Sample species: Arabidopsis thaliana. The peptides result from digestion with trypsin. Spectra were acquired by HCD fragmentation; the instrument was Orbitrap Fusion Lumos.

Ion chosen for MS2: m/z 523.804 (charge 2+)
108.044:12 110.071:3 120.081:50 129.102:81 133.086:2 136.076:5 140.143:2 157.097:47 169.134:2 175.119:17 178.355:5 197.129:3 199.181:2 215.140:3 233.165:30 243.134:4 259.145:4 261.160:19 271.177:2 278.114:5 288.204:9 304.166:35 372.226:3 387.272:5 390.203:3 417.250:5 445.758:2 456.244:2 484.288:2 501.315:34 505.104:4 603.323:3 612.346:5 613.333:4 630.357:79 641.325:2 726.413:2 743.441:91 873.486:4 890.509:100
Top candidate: [+43.0058]-IFLENVIR [0.90]
Modifications: carbamylation on the N-terminus
Chemical formula: C48H79N13O13
Bond coverage: 7 of 7
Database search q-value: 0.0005
Order not shown by the fragments: none
Matched peaks: y7 (890.509), y6 (743.441), a1 (129.102), y5 (630.357), imm F (120.081), b1 (157.097), b2 (304.166), y4 (501.315), internal FL-CO (233.165), internal FL (261.160), y1 (175.119), y2 (288.204), y3 (387.272), b3 (417.250), y5-H2O (612.346), internal LE (243.134), y7-NH3 (873.486), y5-NH3 (613.333), y6++ (372.226), internal LE-CO (215.140), internal FLE (390.203), y4-NH3 (484.288), y7++ (445.758), y2-NH3 (271.177), y6-NH3 (726.413), internal LENV (456.244)